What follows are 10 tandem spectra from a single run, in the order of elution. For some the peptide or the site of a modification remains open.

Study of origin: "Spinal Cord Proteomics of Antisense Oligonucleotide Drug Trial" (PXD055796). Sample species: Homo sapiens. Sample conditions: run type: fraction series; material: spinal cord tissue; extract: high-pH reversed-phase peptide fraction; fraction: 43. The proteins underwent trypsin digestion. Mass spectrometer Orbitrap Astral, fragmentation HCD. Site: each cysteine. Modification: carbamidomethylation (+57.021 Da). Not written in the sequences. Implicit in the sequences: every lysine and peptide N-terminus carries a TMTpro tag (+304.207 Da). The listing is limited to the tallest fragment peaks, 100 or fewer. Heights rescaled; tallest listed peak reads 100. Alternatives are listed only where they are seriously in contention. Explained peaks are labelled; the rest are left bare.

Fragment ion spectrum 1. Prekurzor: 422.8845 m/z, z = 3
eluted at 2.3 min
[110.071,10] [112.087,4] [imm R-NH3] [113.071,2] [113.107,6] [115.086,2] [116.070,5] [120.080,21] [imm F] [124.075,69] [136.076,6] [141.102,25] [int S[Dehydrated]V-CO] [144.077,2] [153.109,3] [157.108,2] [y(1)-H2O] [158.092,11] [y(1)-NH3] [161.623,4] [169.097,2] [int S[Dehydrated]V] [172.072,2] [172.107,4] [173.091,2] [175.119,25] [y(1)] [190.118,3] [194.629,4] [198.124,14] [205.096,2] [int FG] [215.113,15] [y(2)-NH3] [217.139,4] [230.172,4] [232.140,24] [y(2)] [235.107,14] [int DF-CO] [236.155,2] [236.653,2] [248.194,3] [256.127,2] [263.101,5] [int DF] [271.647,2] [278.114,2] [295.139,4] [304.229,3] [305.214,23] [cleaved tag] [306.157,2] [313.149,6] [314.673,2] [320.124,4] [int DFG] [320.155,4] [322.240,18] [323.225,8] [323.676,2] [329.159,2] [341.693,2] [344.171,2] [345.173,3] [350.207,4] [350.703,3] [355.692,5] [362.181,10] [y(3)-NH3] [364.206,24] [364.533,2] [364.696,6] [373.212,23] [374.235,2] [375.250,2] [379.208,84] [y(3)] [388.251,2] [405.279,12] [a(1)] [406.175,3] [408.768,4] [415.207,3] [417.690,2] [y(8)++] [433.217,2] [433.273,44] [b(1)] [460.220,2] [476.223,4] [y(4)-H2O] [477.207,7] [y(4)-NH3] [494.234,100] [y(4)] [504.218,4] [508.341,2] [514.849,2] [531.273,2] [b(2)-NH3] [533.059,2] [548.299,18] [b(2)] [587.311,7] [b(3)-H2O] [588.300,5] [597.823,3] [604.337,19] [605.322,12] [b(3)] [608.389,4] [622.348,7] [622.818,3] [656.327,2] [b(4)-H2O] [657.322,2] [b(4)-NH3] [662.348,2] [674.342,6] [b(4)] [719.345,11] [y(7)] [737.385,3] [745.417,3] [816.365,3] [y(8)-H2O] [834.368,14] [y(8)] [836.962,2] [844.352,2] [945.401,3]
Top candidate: QDGS[Dehydrated]VDFGR
Probability: 90%
Other candidates: nothing close
Mass error: -0.7 ppm

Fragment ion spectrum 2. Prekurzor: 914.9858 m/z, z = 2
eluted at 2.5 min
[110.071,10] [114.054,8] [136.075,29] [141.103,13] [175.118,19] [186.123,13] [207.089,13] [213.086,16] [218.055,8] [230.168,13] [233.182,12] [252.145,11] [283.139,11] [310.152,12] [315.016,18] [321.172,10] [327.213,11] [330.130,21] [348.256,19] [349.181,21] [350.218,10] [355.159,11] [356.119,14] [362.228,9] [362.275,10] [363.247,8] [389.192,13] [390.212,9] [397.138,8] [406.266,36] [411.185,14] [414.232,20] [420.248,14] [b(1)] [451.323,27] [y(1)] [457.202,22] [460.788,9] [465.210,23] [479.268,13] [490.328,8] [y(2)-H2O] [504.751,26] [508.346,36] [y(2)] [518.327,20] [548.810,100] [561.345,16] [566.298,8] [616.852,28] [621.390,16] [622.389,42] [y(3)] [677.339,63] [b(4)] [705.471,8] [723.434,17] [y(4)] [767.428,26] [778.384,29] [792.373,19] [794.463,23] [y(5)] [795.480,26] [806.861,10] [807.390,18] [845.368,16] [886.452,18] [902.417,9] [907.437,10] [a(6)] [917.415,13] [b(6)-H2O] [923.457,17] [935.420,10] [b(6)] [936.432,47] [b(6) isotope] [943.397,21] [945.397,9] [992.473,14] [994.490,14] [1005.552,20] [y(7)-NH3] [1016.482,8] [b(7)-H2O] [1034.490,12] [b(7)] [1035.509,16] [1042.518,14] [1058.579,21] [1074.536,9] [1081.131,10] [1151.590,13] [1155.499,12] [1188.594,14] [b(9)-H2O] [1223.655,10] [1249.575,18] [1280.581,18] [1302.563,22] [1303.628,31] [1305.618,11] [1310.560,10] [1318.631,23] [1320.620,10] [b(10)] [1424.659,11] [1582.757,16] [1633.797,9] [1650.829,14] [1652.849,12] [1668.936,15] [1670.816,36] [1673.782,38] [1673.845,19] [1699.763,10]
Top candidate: DGEAEEVATNGK as its M+1 isotope
Probability: 99%
Other candidates: nothing close

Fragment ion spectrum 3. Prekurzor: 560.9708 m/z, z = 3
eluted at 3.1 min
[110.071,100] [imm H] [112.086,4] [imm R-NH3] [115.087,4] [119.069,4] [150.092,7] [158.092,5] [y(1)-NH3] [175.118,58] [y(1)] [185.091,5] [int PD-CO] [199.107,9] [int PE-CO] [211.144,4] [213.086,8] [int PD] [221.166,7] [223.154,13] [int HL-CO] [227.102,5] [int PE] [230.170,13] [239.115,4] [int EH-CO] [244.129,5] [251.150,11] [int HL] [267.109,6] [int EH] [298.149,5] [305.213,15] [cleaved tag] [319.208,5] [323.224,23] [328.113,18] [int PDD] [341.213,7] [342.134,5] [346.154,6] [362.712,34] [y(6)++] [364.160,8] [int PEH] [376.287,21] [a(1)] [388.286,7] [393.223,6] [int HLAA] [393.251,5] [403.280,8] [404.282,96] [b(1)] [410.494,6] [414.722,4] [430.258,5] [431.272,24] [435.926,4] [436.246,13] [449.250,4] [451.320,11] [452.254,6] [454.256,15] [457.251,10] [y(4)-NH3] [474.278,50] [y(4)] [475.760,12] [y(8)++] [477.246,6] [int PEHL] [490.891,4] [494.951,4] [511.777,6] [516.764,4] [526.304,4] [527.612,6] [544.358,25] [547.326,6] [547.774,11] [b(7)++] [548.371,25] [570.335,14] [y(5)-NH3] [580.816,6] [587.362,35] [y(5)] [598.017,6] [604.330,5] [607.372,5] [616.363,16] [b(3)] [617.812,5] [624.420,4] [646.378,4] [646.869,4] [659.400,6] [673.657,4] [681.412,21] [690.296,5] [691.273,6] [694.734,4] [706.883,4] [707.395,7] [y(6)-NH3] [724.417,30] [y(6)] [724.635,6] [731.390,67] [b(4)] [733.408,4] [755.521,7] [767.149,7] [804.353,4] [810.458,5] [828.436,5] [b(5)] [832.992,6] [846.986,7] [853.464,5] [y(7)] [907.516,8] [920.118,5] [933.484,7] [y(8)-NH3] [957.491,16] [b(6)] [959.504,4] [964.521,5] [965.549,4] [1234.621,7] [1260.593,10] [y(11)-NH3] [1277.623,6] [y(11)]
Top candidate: VPDDPEHLAAR[Deamidated]R
Probability: 85%
Other candidates: another sequence or form (prob. 15%)
Mass error: -0.6 ppm

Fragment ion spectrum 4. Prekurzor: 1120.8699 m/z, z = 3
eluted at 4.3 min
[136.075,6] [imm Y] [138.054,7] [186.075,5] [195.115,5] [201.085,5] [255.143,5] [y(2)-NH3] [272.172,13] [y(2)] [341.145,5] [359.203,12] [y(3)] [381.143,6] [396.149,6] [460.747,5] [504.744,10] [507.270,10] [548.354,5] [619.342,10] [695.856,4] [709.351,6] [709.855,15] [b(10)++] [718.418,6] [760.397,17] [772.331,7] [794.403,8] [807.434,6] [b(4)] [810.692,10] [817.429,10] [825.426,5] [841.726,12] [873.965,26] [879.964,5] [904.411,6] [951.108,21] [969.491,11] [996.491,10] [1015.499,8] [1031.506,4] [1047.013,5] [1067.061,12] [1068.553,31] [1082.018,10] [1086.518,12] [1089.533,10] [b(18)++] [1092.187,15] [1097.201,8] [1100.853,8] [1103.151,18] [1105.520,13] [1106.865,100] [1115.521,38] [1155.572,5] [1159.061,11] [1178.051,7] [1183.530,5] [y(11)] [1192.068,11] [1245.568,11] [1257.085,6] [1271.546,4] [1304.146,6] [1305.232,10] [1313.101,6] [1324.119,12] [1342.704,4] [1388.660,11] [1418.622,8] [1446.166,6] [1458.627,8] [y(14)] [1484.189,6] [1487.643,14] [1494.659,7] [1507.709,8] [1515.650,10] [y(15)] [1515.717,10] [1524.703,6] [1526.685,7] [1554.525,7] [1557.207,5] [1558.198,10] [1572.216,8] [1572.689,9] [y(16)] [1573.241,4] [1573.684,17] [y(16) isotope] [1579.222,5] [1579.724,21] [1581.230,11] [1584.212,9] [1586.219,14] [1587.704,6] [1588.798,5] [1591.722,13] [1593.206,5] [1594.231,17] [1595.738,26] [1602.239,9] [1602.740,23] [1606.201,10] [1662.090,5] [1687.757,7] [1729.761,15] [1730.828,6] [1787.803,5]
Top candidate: MELERPGGN[Deamidated]EITRGGSTSYGTGSETESPR
Probability: 75%
Other candidates: MELERPGGNEITRGGSTSYGTGSETESPR as its M+1 isotope (prob. 10%); another sequence or form (prob. 15%)
The 1 Da shift has two readings: isotope or deamidation.

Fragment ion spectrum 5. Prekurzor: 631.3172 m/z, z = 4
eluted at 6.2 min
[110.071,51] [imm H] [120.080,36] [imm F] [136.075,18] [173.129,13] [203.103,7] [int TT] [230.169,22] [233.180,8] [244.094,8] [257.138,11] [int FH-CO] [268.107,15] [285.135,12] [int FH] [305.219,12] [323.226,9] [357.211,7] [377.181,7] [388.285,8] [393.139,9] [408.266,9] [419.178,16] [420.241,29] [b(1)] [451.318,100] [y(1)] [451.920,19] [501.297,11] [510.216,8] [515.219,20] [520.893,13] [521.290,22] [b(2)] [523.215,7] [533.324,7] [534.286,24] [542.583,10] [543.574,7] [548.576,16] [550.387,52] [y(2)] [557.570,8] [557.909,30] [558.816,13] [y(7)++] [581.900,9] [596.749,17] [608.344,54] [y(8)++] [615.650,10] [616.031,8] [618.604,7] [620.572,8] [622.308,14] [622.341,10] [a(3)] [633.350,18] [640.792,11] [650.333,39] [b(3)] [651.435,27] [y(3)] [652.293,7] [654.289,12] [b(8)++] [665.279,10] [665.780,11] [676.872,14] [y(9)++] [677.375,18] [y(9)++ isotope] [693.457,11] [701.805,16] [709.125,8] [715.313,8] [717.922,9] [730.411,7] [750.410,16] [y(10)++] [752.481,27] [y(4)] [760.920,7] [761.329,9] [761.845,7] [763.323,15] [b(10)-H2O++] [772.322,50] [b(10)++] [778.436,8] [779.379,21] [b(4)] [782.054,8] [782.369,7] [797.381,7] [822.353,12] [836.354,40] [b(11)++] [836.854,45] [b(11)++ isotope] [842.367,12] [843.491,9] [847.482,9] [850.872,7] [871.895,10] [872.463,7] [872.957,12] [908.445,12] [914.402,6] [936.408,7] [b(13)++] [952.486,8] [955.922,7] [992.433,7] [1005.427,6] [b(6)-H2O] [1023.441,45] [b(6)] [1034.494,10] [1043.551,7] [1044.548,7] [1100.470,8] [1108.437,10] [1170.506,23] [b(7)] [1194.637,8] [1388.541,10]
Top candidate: DTEEEDFHVDQVTTVK plus a sodium ion in place of a proton (+21.982 Da), site not determined
Probability: 90%
Other candidates: nothing close

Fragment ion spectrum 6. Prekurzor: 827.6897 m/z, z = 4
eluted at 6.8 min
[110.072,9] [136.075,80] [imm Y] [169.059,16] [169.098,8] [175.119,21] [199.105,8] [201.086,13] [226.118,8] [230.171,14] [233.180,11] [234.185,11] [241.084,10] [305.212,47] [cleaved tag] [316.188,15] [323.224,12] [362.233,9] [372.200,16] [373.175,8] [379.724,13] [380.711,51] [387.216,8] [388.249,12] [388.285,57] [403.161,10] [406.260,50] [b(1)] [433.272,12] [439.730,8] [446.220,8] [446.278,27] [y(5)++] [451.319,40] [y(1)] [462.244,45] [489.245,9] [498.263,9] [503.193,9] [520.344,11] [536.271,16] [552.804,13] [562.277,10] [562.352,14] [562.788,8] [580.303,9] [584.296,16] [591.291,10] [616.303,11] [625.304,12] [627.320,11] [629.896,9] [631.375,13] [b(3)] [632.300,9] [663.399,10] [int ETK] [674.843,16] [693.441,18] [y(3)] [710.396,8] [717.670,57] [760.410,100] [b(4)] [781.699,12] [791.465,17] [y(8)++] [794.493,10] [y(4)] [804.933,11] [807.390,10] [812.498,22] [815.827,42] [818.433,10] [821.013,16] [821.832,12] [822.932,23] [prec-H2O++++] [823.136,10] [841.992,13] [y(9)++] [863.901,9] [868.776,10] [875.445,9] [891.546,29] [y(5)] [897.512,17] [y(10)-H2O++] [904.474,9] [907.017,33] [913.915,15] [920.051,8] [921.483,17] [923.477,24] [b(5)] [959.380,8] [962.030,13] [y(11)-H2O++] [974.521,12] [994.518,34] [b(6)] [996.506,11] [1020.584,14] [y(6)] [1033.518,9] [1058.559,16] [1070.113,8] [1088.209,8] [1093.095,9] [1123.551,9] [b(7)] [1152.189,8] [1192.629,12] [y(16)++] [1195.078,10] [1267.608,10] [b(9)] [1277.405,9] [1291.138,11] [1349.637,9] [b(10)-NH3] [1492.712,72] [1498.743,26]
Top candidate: TPQEYAEGSVEETKEEPTEIK as its M+1 isotope
Probability: 99%
Other candidates: nothing close

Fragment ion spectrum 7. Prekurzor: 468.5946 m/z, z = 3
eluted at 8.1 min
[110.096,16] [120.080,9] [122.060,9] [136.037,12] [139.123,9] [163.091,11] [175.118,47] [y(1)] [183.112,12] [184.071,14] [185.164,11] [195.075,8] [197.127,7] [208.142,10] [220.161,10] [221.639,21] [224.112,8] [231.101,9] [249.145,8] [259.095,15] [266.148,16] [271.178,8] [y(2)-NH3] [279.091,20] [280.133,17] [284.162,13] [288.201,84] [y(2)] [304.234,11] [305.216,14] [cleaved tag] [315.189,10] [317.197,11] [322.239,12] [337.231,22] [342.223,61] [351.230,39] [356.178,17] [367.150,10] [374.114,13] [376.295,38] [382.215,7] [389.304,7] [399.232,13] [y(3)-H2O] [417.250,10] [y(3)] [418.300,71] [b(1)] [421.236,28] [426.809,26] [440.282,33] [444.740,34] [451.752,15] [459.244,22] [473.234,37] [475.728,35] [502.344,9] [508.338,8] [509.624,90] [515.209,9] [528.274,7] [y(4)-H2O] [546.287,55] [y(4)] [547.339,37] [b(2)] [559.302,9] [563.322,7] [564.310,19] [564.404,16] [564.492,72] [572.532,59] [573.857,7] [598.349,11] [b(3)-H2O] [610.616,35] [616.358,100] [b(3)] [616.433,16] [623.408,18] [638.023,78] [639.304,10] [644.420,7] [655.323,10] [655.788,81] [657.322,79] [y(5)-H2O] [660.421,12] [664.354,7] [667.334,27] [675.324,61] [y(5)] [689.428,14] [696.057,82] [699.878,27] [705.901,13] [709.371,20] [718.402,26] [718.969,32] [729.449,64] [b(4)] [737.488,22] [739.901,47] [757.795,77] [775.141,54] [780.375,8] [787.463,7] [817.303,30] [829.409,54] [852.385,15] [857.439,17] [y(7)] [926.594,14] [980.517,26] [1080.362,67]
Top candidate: IES[Dehydrated]LEEEIR
Probability: 90%
Other candidates: nothing close
Mass error: -0.6 ppm

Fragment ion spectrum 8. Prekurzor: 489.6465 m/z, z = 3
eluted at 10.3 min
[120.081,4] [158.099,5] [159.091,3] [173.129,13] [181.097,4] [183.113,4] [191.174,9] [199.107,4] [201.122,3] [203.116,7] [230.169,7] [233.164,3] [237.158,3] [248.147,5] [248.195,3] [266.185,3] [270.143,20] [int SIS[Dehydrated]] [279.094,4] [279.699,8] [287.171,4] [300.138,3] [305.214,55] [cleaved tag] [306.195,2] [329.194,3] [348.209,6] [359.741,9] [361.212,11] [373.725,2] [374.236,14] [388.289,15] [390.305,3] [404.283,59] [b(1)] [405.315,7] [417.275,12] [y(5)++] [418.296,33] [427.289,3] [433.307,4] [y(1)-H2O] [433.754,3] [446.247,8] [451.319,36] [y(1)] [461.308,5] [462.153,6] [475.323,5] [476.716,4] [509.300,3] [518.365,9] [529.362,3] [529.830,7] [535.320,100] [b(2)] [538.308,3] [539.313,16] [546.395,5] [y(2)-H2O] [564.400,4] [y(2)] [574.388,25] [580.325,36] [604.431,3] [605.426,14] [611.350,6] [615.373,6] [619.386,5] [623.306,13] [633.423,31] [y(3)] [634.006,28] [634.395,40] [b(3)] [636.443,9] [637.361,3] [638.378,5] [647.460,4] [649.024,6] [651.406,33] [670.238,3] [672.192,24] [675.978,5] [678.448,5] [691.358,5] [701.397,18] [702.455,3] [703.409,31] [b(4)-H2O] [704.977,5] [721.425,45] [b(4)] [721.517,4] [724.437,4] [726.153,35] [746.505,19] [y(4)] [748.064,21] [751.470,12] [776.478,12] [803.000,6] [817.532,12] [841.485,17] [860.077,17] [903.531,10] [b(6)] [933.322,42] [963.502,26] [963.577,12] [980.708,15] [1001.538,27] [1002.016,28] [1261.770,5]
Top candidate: VMVSIS[Dehydrated]LK
Probability: 90%
Other candidates: nothing close
Mass error: -0.7 ppm

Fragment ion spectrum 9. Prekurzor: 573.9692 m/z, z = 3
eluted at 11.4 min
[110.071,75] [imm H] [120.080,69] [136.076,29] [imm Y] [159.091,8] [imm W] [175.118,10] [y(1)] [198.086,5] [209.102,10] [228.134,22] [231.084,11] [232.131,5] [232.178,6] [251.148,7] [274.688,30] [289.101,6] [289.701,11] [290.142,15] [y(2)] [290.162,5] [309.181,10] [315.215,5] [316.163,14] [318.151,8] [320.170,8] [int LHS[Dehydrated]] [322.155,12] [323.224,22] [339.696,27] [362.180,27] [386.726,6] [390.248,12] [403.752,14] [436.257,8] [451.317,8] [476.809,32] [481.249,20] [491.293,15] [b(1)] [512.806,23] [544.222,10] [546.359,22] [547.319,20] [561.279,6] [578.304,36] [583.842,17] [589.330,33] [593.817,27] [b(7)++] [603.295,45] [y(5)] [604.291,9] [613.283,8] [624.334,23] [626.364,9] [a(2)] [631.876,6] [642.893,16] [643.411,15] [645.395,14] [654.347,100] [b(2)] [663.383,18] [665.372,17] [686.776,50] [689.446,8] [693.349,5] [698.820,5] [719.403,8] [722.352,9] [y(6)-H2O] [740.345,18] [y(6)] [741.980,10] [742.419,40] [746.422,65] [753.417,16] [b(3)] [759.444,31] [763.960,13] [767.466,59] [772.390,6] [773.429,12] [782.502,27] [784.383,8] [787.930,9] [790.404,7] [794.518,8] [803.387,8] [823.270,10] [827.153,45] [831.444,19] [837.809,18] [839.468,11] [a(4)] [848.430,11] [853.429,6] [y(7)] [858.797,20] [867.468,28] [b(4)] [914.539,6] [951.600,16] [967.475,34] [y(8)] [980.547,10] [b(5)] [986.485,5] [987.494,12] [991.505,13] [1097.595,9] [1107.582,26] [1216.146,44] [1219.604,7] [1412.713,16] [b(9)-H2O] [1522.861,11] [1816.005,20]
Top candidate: WYVNLHS[Dehydrated]LMDR
Probability: 90%
Other candidates: nothing close
Mass error: -1.7 ppm

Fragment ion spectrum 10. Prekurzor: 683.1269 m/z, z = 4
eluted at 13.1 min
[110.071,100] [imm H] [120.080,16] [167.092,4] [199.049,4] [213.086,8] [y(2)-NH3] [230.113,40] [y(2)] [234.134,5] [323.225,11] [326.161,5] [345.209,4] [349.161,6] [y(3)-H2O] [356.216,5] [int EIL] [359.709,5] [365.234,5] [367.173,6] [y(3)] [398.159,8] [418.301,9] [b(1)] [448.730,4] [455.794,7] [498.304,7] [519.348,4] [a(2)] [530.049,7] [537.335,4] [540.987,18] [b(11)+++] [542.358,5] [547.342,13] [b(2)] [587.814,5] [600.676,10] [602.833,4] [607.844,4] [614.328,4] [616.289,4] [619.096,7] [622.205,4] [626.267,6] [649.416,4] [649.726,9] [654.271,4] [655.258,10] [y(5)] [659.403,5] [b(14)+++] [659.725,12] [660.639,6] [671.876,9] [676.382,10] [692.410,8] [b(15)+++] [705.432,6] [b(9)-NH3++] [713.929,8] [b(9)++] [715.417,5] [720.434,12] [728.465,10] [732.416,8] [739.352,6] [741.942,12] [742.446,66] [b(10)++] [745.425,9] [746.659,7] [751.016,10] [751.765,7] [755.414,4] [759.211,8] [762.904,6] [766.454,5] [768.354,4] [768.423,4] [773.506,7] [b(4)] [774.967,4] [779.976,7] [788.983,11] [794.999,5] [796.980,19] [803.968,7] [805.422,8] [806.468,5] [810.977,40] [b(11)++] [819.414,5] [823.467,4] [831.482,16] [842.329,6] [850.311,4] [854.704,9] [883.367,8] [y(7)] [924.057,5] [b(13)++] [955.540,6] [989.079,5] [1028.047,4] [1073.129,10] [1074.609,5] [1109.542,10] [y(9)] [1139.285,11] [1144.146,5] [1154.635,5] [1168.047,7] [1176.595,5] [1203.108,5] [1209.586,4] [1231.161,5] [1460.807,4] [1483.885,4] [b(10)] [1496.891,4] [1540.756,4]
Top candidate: IEILWRPLTGHLLEVCQHPN
Probability: 99%
Other candidates: nothing close
Mass error: -0.8 ppm